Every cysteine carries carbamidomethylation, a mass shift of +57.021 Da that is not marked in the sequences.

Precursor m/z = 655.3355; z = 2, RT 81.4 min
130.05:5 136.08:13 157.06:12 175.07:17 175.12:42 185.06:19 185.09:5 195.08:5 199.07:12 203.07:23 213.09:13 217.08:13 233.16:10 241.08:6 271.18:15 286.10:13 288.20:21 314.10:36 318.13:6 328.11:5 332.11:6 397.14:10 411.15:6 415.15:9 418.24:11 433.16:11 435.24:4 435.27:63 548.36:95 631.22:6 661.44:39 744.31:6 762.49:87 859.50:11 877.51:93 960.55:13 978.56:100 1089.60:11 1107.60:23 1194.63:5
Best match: N(deam)SETDTIIFIR
Estimated confidence: 0.99
Modified residues: deamidation on N1; Calculated monoisotopic mass: 1308.6561 Da; Precursor mass error: +0.2 ppm; Explained intensity: 88%; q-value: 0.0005; Taxon: Mus musculus; Measured neutral mass: 1308.656 Da; Residues the ladder does not order: none
Peaks accounted for:
ion	m/z
a2+	175.07
y1+	175.12
b2-H2O+	185.06
int. SE-H2O	199.07
b2+	203.07
int. SE	217.08
y2-NH3+	271.18
y2+	288.20
b3-H2O+	314.10
int. SET	318.13
b3+	332.11
b4-H2O+	415.15
y3-NH3+	418.24
b4+	433.16
y3+	435.27
y4+	548.36
b6-H2O+	631.22
y5+	661.44
b7-H2O+	744.31
y6+	762.49
y7-H2O+	859.50
y7+	877.51
y8-H2O+	960.55
y8+	978.56
y9-H2O+	1089.60
y9+	1107.60
y10+	1194.63

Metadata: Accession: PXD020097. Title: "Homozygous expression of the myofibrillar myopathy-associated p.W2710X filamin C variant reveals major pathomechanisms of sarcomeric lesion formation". Source organism: Mus musculus. Conditions of this sample: material: soleus muscle fiber sarcoplasm, laser-microdissected; extract: tryptic digest. The proteins underwent trypsin digestion. The experiment used Q Exactive as its mass spectrometer.